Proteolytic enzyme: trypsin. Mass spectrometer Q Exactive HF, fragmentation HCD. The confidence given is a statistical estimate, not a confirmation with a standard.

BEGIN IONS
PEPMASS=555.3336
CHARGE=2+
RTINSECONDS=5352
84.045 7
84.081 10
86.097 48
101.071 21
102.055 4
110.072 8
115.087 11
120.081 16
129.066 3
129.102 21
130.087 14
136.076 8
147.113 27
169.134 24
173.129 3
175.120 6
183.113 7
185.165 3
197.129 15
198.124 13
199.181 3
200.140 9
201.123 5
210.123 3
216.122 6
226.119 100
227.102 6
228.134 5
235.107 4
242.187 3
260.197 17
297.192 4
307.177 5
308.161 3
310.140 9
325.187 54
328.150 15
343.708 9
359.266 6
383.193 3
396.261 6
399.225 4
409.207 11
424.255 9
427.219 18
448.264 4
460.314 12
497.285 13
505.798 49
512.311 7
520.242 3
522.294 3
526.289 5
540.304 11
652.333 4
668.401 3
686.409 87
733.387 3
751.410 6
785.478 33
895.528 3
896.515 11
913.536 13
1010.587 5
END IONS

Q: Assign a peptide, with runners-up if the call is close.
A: VPQVPETVLK [99%]

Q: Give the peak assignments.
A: 147.113 = y1 | 260.197 = y2 | 359.266 = y3 | 460.314 = y4 | 686.409 = y6 | 343.708 = y6 2+ | 785.478 = y7 | 913.536 = y8 | 1010.587 = y9 | 505.798 = y9 2+ | 197.129 = b2 | 325.187 = b3 | 424.255 = b4 | 129.102 = y1-H2O | 130.087 = y1-NH3 | 242.187 = y2-H2O | 668.401 = y6-H2O | 895.528 = y8-H2O | 896.515 = y8-NH3 | 448.264 = y8-H2O 2+ | 497.285 = y9-NH3 2+ | 307.177 = b3-H2O | 308.161 = b3-NH3 | 733.387 = b7-H2O | 169.134 = a2 | 297.192 = a3 | 396.261 = a4 | 173.129 = internal TV-CO | 183.113 = internal TV-H2O | 198.124 = internal PQ-CO | 200.140 = internal QV-CO | 201.123 = internal TV | 226.119 = internal PQ | 227.102 = internal PE | 228.134 = internal QV | 310.140 = internal PET-H2O | 328.150 = internal PET | 427.219 = internal VPET | 540.304 = internal PETVL | 652.333 = internal PQVPET | 84.045 = imm E-H2O | 84.081 = imm K-NH3 | 86.097 = imm L/I | 101.071 = imm Q | 102.055 = imm E